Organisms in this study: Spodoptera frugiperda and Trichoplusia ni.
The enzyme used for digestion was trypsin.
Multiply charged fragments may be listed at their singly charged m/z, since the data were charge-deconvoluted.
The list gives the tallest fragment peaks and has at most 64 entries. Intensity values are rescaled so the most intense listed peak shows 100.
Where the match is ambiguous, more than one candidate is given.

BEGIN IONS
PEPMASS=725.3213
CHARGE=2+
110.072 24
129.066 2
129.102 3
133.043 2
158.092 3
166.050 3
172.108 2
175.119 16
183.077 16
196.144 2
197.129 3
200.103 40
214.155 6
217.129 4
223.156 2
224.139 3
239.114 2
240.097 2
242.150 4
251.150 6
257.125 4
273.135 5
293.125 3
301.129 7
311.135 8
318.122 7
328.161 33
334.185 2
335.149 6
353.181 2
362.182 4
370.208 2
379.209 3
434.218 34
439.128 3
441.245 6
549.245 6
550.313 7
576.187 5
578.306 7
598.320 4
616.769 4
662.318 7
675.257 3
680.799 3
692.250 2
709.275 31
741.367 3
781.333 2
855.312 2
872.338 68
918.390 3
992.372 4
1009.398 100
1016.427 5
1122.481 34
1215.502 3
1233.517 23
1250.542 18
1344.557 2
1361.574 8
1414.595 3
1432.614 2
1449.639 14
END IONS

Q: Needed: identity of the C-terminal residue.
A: Arginine, written R.

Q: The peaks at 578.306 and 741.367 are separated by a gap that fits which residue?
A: Peak-to-peak difference 163.061; matches tyrosine (Y), residue mass 163.063.

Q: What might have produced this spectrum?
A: {"AQQLHYC[Carbamidomethyl]DVC[Carbamidomethyl]R": "confident"}

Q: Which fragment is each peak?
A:
  110.072 Imm-H
  133.043 Imm-C(cam)
  158.092 y1-NH3+
  172.108 a2+
  175.119 y1+
  183.077 b2-NH3+
  200.103 b2+
  214.155 int(QL-CO)
  223.156 int(LH-CO)
  242.150 int(QL)
  251.150 int(LH)
  257.125 int(QQ)
  273.135 int(HY-CO)
  301.129 int(HY)
  311.135 b3-NH3+
  318.122 y2-NH3+
  328.161 b3+
  335.149 y2+
  362.182 b6-H2O++
  370.208 int(QQL)
  379.209 int(QLH)
  434.218 y3+
  439.128 int(YC[Carbamidomethyl]D)
  441.245 b4+
  549.245 y4+
  550.313 a5+
  576.187 int(HYC[Carbamidomethyl]D)
  578.306 b5+
  616.769 y9-H2O++
  680.799 y10-H2O++
  692.250 y5-NH3+
  709.275 y5+
  741.367 b6+
  855.312 y6-NH3+
  872.338 y6+
  992.372 y7-NH3+
  1009.398 y7+
  1016.427 b8+
  1122.481 y8+
  1233.517 y9-NH3+
  1250.542 y9+
  1361.574 y10-NH3+
  1449.639 p+